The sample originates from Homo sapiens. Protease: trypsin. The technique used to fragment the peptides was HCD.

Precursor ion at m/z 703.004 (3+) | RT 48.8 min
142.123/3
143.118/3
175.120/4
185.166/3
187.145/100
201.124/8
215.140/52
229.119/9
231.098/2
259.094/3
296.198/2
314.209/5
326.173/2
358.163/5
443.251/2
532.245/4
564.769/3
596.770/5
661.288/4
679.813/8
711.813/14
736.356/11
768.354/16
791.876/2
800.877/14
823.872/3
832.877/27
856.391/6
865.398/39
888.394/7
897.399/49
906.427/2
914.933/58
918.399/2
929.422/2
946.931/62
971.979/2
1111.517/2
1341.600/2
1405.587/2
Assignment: TLVEEITEEQYYM(+15.99)MRR
Est. probability: 50%
Competing matches: TLVEEITEEQYYMM(+15.99)RR (confidence 45%)
The fragments leave the site open.
Measured neutral mass: 2105.990 Da
Fragment matches (first sequence): 175.120 [y1] | 187.145 [a2] | 201.124 [internal VE-CO] | 215.140 [b2] | 229.119 [internal VE] | 231.098 [internal TE] | 259.094 [internal EE] | 296.198 [b3-H2O] | 314.209 [b3] | 358.163 [internal VEE] | 443.251 [b4] | 532.245 [y7++] | 564.769 [y8-CH4SO++] | 596.770 [y8++] | 661.288 [y9++] | 679.813 [y10-CH4SO++] | 711.813 [y10++] | 736.356 [y11-CH4SO++] | 768.354 [y11++] | 800.877 [y12-CH4SO++] | 823.872 [y12-H2O++] | 832.877 [y12++] | 865.398 [y13-CH4SO++] | 888.394 [y13-H2O++] | 897.399 [y13++] | 914.933 [y14-CH4SO++] | 918.399 [y6-NH3] | 946.931 [y14++] | 1405.587 [y10-NH3]